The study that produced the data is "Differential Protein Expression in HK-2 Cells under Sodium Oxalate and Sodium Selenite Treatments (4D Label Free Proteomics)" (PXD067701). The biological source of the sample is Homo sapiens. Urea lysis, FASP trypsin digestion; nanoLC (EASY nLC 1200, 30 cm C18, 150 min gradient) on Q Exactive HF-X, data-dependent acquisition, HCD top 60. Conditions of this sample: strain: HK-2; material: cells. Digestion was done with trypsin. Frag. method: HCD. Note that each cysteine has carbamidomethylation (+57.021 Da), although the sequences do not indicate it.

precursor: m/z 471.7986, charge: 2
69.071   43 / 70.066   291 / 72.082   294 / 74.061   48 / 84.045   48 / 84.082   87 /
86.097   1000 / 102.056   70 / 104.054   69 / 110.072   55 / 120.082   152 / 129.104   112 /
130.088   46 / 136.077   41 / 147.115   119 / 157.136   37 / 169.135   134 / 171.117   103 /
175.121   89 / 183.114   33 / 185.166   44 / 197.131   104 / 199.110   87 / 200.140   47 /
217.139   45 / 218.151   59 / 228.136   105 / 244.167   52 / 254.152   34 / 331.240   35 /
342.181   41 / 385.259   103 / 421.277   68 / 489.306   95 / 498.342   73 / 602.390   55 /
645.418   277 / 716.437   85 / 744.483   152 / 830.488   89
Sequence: TPVFIPLR
Certainty: 80%
Not ruled out: TPVTLKQR (20%)
Different peptides fit this precursor.
Neutral mass: 941.583 Da
Matched peaks (first sequence):
- y1 +R, 175.121
- y3 +PL, 385.259
- y4 +I, 498.342
- y5 +F, 645.418
- y6 +V, 744.483
- b2 +TP, 199.110
- a1, 74.061
- a2, 171.117
- int PV-CO, 169.135
- int PV, 197.131
- immonium P, 70.066
- immonium V, 72.082
- immonium L/I, 86.097
- immonium F, 120.082